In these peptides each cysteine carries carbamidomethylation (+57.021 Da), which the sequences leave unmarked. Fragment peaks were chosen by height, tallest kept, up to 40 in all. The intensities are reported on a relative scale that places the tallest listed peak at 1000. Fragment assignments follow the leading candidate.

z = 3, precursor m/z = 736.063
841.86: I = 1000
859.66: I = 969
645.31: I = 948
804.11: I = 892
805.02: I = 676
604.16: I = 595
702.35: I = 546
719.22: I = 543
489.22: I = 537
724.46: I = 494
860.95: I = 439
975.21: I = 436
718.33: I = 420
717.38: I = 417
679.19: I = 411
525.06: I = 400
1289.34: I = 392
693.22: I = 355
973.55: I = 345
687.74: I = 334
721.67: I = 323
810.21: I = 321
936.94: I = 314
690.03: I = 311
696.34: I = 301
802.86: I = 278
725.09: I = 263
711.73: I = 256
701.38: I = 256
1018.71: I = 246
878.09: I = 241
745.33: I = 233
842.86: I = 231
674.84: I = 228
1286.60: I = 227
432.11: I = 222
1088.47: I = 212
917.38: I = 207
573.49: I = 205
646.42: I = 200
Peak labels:
841.86  y16(2+)
859.66  b16(2+)
645.31  b12(2+)
804.11  y8
604.16  y6
702.35  b13(2+)
489.22  y5
717.38  y7
525.06  b5
973.55  b9
936.94  b18(2+)
1018.71  y19(2+)
745.33  b14(2+)
674.84  y13(2+)
432.11  y4
917.38  y9
573.49  y11(2+)
Candidate peptides:
1) LGKLIGLYDSNDISLDGPTSK (prob. 0.99)
PTMs: none | Molecular formula: C97H160N24O34 | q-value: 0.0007 | Order not shown by the fragments: L1-G2, K3-I5, G6-Y8, N11-D12, T19-K21

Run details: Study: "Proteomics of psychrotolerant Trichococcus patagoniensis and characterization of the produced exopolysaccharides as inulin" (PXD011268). The specimen is from Trichococcus patagoniensis. Cells lysed by French press; 40 µg protein run briefly on SDS gel, Coomassie stained, reduced and carbamidomethylated, cut into 4 slices, in-gel trypsin digestion; nanoLC–LTQ-Orbitrap XL MS/MS. Experimental condition: strain: DSM 18806T; material: cells; treatment: growth at 0 °C; extract: French press lysate, in-gel tryptic digest; fraction: gel slice b. Protease for the digest: trypsin. Fragmentation = CID. Fragment m/z values are accurate only to about 0.5.